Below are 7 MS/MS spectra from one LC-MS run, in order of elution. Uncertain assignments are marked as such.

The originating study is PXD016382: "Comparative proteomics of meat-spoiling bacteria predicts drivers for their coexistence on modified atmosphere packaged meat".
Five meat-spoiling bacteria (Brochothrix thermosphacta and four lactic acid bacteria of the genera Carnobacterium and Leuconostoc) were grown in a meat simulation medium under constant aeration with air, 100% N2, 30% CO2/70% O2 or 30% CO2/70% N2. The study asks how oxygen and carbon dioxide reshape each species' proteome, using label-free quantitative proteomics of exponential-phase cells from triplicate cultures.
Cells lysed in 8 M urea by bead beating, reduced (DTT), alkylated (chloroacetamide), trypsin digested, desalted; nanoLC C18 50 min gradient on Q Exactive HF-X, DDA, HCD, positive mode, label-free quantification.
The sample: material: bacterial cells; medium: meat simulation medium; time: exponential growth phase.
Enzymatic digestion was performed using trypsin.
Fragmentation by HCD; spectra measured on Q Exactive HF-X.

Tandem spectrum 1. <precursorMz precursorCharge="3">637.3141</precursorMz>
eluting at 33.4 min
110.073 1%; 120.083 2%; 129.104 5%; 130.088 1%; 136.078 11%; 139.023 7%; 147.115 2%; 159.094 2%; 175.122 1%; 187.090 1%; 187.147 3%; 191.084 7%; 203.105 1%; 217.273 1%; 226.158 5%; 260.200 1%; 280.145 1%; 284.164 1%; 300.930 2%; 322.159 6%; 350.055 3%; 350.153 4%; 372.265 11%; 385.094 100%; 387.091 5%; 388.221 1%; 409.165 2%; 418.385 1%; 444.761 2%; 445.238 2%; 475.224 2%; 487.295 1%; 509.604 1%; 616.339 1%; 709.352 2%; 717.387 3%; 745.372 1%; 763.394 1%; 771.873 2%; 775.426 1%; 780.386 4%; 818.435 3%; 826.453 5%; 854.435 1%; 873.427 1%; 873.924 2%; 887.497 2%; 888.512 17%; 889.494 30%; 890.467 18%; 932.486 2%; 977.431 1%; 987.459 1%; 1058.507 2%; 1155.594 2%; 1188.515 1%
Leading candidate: YWAAHNSFNTTEDPKK picked at isotope +1, 99%
Bonds covered: 10 of 15
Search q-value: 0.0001
Observed mass: 1908.920 Da (M+1 peak)
Peak annotations:
- y1, 147.115
- y3, 372.265
- y4, 487.295
- y5, 616.339
- y6, 717.387
- y7, 818.435
- y8, 932.486
- y12++, 709.352
- y14++, 780.386
- y15++, 873.427
- b2, 350.153
- b8, 977.431
- y1-H2O, 129.104
- y1-NH3, 130.088
- y14-NH3++, 771.873
- a2, 322.159
- int. AAH, 280.145
- immonium H, 110.073
- immonium F, 120.083
- immonium Y, 136.078
- immonium W, 159.094
- y15++ M+1, 873.924

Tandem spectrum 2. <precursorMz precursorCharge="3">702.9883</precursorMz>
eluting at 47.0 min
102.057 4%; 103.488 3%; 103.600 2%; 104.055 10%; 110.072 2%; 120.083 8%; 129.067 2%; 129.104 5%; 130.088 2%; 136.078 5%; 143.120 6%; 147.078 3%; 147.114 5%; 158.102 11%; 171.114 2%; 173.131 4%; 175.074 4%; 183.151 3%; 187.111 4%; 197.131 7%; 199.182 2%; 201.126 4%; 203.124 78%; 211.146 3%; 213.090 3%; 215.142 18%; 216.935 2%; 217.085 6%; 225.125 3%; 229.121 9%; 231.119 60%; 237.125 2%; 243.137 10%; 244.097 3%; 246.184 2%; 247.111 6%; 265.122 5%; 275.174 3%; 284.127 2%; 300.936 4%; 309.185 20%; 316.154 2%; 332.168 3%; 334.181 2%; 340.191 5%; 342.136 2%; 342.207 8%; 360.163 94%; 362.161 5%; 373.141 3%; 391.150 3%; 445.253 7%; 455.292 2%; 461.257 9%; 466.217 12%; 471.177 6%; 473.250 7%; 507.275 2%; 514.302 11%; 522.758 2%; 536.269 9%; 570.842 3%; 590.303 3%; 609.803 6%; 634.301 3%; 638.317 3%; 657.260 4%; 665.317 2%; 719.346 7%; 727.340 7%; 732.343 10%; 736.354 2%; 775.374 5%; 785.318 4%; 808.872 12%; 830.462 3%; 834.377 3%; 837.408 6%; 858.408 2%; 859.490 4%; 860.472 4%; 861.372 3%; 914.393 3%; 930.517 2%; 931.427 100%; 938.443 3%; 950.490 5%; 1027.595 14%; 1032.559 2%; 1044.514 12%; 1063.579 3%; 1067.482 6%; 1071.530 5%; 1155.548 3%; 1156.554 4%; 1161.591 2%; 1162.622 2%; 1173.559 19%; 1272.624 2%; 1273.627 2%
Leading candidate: SSSEVYGETVEYHMFGQR picked at isotope +1, 90%
Bonds covered: 10 of 17
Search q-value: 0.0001
Observed mass: 2105.943 Da (M+1 peak)
Peak annotations:
- y4, 507.275
- y5, 638.317
- y6, 775.374
- y7, 938.443
- y8, 1067.482
- y10++, 634.301
- y12++, 727.340
- y13++, 808.872
- y14++, 858.408
- b2, 175.074
- b4, 391.150
- b3-H2O, 244.097
- b4-H2O, 373.141
- a2, 147.078
- immonium E, 102.057
- immonium M, 104.055
- immonium H, 110.072
- immonium F, 120.083
- immonium Y, 136.078

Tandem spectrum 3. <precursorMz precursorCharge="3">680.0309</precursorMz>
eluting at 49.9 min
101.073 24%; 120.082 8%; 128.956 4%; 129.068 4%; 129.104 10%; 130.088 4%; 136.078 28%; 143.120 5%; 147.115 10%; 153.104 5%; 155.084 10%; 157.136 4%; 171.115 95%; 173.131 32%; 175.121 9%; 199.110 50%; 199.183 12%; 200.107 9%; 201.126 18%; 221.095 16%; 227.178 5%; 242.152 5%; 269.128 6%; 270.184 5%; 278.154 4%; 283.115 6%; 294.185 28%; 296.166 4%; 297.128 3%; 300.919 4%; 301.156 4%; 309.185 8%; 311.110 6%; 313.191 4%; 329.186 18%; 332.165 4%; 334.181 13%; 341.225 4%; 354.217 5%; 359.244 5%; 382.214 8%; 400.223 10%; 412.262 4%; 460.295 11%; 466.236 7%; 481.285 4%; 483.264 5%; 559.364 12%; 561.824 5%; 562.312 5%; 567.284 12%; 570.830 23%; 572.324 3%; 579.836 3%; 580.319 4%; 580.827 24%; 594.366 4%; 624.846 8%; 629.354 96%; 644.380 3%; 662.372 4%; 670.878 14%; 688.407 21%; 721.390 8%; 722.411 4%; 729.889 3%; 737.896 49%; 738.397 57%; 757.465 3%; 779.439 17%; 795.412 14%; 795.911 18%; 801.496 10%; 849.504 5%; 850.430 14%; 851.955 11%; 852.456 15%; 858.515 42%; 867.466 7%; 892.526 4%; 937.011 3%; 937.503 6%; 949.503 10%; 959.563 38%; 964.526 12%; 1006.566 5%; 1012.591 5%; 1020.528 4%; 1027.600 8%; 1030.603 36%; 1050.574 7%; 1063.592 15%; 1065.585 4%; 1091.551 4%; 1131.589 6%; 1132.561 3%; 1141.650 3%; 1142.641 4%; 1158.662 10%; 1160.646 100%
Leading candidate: YGIIDPEGQVDKGLYNVR picked at isotope +2, 90%
Bonds covered: 10 of 17
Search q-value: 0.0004
Observed mass: 2037.071 Da (M+2 peak)
Peak annotations:
- y1, 175.121
- y7, 849.504
- y8, 964.526
- y9, 1063.592
- y11++, 624.846
- y13++, 737.896
- y14++, 795.412
- y15++, 851.955
- y17++, 937.011
- b2, 221.095
- b3, 334.181
- immonium Q, 101.073
- immonium Y, 136.078
- y13++ M+1, 738.397
- y14++ M+1, 795.911
- y15++ M+1, 852.456

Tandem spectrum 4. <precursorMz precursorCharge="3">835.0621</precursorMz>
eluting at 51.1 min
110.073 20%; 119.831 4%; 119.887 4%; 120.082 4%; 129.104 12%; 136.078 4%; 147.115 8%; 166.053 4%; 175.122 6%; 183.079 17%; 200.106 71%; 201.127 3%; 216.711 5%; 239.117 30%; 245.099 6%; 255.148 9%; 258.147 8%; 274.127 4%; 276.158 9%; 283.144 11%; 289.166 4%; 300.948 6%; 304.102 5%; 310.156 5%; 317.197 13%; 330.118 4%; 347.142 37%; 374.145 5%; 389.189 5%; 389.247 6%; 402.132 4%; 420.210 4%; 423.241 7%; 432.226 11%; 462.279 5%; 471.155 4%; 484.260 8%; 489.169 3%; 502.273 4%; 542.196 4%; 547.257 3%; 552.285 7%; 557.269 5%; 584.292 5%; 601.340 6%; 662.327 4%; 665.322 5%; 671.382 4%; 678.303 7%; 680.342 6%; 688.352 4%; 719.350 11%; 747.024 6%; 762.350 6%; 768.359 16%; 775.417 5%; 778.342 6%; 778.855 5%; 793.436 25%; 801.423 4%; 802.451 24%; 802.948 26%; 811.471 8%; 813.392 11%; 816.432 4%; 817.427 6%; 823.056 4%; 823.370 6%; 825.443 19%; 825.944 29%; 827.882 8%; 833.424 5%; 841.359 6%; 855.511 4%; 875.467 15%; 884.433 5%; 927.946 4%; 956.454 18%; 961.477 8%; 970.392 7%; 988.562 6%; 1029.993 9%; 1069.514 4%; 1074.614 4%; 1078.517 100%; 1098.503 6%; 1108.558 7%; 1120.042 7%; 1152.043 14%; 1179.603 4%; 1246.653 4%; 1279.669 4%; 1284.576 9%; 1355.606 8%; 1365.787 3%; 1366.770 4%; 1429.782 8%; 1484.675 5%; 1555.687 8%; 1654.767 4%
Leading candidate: AQM(+15.99)PFGSIVAEAGEKEYMDDAAR picked at isotope +1, 99%
Bonds covered: 18 of 22
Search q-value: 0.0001
Observed mass: 2502.164 Da (M+1 peak)
Peak annotations:
- y1, 175.122
- y3, 317.197
- y4, 432.226
- y5, 547.257
- y5++, 274.127
- y7, 841.359
- y8, 970.392
- y9, 1098.503
- y11, 1284.576
- y12, 1355.606
- y12++, 678.303
- y13, 1484.675
- y14, 1555.687
- y14++, 778.342
- y15, 1654.767
- y15++, 827.882
- y16++, 884.433
- y17++, 927.946
- y18++, 956.454
- y19++, 1029.993
- y20++, 1078.517
- y20+++, 719.350
- y21++, 1152.043
- y21+++, 768.359
- b2, 200.106
- b3, 347.142
- y20-H2O++, 1069.514
- y21-CH4SO++, 1120.042
- b2-NH3, 183.079
- b3-CH4SO, 283.144
- b3-NH3, 330.118
- b6-CH4SO, 584.292
- parent-CH4SO+++, 813.392
- int. GSI, 258.147
- int. PFGS, 389.189
- int. PFGSI, 502.273
- int. PFGSIV, 601.340
- immonium F, 120.082
- immonium Y, 136.078

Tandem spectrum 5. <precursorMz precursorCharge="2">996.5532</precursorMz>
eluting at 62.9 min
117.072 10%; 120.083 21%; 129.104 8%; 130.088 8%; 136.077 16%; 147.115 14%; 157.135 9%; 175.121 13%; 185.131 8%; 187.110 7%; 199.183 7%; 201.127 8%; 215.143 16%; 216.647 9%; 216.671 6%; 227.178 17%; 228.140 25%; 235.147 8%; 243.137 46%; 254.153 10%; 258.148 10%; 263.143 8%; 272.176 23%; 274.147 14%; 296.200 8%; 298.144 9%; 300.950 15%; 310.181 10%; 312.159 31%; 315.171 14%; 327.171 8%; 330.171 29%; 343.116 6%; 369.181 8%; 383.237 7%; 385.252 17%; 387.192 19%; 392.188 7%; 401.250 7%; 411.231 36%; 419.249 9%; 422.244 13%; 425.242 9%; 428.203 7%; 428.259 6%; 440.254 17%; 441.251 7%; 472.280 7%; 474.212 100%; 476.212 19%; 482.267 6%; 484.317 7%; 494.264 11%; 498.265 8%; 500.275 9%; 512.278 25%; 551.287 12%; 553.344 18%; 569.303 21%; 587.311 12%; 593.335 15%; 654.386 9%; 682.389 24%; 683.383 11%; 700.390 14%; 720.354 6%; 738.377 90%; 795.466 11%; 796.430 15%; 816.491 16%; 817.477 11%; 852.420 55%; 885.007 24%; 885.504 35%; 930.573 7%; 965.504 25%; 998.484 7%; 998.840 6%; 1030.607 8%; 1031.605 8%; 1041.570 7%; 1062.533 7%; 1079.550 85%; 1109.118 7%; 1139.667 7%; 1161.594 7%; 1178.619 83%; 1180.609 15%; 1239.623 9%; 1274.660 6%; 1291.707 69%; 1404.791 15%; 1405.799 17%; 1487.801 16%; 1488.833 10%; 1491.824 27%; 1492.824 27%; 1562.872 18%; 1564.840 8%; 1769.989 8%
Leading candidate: IESVASLLVNLNPETTYK picked at isotope +1, 99%
Bonds covered: 15 of 17
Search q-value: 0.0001
Observed mass: 1991.092 Da (M+1 peak)
Peak annotations:
- y1, 147.115
- y2, 310.181
- y3, 411.231
- y4, 512.278
- y6, 738.377
- y7, 852.420
- y8, 965.504
- y9, 1079.550
- y10, 1178.619
- y11, 1291.707
- y12, 1404.791
- y13, 1491.824
- y14, 1562.872
- b2, 243.137
- b3, 330.171
- b5, 500.275
- b6, 587.311
- b7, 700.390
- y1-H2O, 129.104
- y1-NH3, 130.088
- y4-H2O, 494.264
- y9-NH3, 1062.533
- y10-NH3, 1161.594
- b3-H2O, 312.159
- b5-H2O, 482.267
- b6-H2O, 569.303
- b7-H2O, 682.389
- b8-H2O, 795.466
- a2, 215.143
- a5, 472.280
- int. SV, 187.110
- int. LL-CO, 199.183
- int. SL, 201.127
- int. LL, 227.178
- int. SVA, 258.148
- int. ASLL, 385.252
- int. ESVA, 387.192
- int. VNLN, 441.251
- immonium Y, 136.077
- y12 M+1, 1405.799
- y13 M+1, 1492.824

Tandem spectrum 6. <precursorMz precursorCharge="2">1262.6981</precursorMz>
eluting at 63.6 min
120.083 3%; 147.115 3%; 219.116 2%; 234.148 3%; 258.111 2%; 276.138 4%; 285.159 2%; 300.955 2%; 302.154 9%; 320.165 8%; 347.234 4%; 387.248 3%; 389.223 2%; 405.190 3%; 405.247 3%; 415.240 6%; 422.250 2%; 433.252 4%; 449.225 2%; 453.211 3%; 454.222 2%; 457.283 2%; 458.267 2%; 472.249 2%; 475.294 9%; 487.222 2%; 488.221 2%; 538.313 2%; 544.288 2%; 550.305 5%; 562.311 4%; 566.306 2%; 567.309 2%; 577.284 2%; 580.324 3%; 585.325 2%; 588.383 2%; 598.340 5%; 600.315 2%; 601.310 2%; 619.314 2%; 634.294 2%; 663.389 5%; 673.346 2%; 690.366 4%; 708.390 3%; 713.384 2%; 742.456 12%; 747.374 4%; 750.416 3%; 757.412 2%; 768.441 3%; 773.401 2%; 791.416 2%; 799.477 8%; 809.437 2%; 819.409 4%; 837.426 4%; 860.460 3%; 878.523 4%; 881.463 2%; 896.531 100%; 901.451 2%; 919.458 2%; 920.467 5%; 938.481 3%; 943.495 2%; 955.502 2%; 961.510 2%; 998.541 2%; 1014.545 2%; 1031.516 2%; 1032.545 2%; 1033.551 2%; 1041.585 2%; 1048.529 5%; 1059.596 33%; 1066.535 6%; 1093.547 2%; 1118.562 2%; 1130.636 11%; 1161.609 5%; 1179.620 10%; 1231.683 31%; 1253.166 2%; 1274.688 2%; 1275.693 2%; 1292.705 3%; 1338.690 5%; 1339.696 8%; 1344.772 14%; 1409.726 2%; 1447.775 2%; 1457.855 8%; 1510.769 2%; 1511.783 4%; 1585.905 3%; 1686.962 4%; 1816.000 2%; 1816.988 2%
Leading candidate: FATIFQETQLITAYPGPGIQLSK picked at isotope +1, 99%
Bonds covered: 20 of 22
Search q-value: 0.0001
Observed mass: 2523.382 Da (M+1 peak)
Peak annotations:
- y1, 147.115
- y2, 234.148
- y3, 347.234
- y4, 475.294
- y5, 588.383
- y7, 742.456
- y8, 799.477
- y9, 896.531
- y10, 1059.596
- y11, 1130.636
- y12, 1231.683
- y13, 1344.772
- y14, 1457.855
- y15, 1585.905
- y16, 1686.962
- y17, 1816.000
- b2, 219.116
- b3, 320.165
- b4, 433.252
- b5, 580.324
- b7, 837.426
- b8, 938.481
- b9, 1066.535
- b10, 1179.620
- b11, 1292.705
- y4-H2O, 457.283
- y4-NH3, 458.267
- y9-H2O, 878.523
- y10-H2O, 1041.585
- b3-H2O, 302.154
- b4-H2O, 415.240
- b5-H2O, 562.311
- b6-H2O, 690.366
- b7-H2O, 819.409
- b8-H2O, 920.467
- b9-H2O, 1048.529
- b10-H2O, 1161.609
- b11-H2O, 1274.688
- b13-NH3, 1447.775
- int. QE, 258.111
- int. FQ, 276.138
- int. IFQ, 389.223
- int. ETQL, 472.249
- int. QETQ, 487.222
- int. PGPGIQ, 550.305
- immonium F, 120.083
- b11-H2O M+1, 1275.693
- y17 M+1, 1816.988

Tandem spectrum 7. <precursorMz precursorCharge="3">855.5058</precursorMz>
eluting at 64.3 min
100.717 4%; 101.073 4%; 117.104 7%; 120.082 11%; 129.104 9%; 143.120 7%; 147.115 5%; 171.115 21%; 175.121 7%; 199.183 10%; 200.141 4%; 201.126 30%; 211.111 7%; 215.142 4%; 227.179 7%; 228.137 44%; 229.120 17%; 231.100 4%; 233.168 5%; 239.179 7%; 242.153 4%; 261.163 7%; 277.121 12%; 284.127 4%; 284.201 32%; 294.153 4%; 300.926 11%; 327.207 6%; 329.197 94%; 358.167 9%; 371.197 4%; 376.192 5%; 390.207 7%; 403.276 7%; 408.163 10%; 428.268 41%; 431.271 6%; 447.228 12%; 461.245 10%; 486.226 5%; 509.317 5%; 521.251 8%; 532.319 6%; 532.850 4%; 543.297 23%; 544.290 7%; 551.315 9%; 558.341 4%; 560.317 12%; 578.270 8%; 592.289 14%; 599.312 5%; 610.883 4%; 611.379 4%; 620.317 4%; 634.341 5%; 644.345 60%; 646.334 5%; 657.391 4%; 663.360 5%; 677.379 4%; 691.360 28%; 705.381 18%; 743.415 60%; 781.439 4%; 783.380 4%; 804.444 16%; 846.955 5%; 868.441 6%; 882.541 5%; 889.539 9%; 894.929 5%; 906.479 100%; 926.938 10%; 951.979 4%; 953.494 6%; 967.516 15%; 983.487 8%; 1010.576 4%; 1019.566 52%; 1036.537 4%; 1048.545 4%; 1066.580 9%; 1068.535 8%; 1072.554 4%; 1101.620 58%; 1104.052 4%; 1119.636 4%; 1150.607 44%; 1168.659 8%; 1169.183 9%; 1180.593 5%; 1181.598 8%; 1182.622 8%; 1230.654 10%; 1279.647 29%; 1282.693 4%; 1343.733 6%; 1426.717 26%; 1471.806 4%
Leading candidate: VQVSIIKNPLQIEPDALFQLAAR picked at isotope +1, 60%; or VQVSIIKN(+0.98)PLQIEPDALFQLAAR, 15%; or VQVSIIKNPLQ(+0.98)IEPDALFQLAAR, 5%; or anything else, 20%
Observed mass: 2563.496 Da (M+1 peak)
Peak annotations (best match):
- y1, 175.121
- y5, 558.341
- y8, 889.539
- y10, 1101.620
- y10++, 551.315
- y11, 1230.654
- y12, 1343.733
- y13, 1471.806
- y21++, 1168.659
- b2, 228.137
- b3, 327.207
- b8, 882.541
- b11++, 610.883
- y12-H2O++, 663.360
- y18-NH3++, 1010.576
- b2-NH3, 211.111
- b5-H2O, 509.317
- a2, 200.141
- immonium Q, 101.073
- immonium F, 120.082